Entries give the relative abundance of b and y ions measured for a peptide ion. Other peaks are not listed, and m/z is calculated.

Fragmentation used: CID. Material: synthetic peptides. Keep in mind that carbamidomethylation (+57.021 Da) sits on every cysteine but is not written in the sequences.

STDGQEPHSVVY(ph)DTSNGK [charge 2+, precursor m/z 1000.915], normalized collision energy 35
> 318.177(1) y3
> 405.209(4) y4
> 489.194(6) b5
> 506.257(18) y5
> 618.237(11) b6
> 621.284(8) y6
> 643.774(5) y11++
> 692.301(16) y12++
> 715.289(2) b7
> 748.290(4) b13++
> 756.822(2) y13++
> 798.814(3) b14++
> 820.851(1) y14++
> 842.330(1) b15++
> 849.362(100) y15++
> 852.348(17) b8
> 864.313(18) y7
> 899.352(4) b16++
> 906.875(23) y16++
> 927.863(5) b17++
> 939.380(14) b9
> 957.399(13) y17++
> 963.382(21) y8
> 1038.449(21) b10
> 1062.450(8) y9
> 1137.517(26) b11
> 1149.482(23) y10
> 1286.541(8) y11
> 1380.547(9) b12
> 1383.594(53) y12
> 1495.574(33) b13
> 1512.637(2) y13
> 1596.621(3) b14
> 1683.653(3) b15
> 1797.696(3) b16

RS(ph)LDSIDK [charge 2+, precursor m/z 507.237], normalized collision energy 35
> 147.113(6) y1
> 262.140(67) y2
> 320.129(1) b5++
> 324.107(12) b2
> 375.224(4) y3
> 376.671(2) b6++
> 429.186(2) y7++
> 434.184(2) b7++
> 437.191(2) b3
> 462.256(100) y4
> 552.218(45) b4
> 577.283(4) y5
> 639.250(3) b5
> 690.367(16) y6
> 752.334(26) b6
> 857.365(9) y7
> 867.361(39) b7

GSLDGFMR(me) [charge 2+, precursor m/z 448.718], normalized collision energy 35
> 145.061(4) b2
> 189.135(15) y1
> 258.145(10) b3
> 262.636(1) y4++
> 320.175(23) y2
> 373.172(48) b4
> 376.692(81) y6++
> 420.208(14) y7++
> 430.193(28) b5
> 467.243(17) y3
> 524.265(75) y4
> 577.262(8) b6
> 639.292(100) y5
> 708.302(10) b7
> 752.376(24) y6

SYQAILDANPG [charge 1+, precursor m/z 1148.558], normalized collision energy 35
> 450.198(2) b4
> 563.282(6) b5
> 586.283(1) y6
> 676.366(11) b6
> 791.393(7) b7
> 862.430(30) b8
> 898.463(2) y9
> 976.473(100) b9
> 1073.526(4) b10

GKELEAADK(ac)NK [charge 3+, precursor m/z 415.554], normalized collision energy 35
> 147.113(2) y1
> 186.124(11) b2
> 216.134(2) y3++
> 261.156(15) y2
> 273.648(18) y4++
> 279.150(15) b5++
> 309.166(58) y5++
> 315.166(37) b3
> 344.685(58) y6++
> 350.187(88) b7++
> 407.701(17) b8++
> 409.206(15) y7++
> 428.250(14) b4
> 431.261(20) y3
> 465.748(1) y8++
> 492.753(16) b9++
> 530.269(4) y9++
> 546.288(100) y4
> 549.775(8) b10++
> 557.293(36) b5
> 617.325(32) y5
> 628.330(36) b6
> 688.362(16) y6
> 699.367(8) b7

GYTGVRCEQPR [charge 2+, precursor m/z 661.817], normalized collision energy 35
> 221.092(5) b2
> 272.172(22) y2
> 322.140(8) b3
> 379.161(3) b4
> 397.684(4) b7++
> 400.230(56) y3
> 423.206(5) y6++
> 462.206(1) b8++
> 472.740(6) y7++
> 478.230(4) b5
> 501.251(14) y8++
> 526.235(4) b9++
> 529.273(17) y4
> 551.775(13) y9++
> 574.761(2) b10++
> 633.306(5) y10++
> 634.331(18) b6
> 689.304(45) y5
> 794.361(6) b7
> 845.405(3) y6
> 923.404(100) b8
> 1051.463(92) b9
> 1148.515(10) b10

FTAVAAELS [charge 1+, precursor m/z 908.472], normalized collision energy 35
> 419.214(2) y4
> 490.251(7) y5
> 561.303(7) b6
> 589.319(5) y6
> 660.356(2) y7
> 690.346(30) b7
> 803.430(100) b8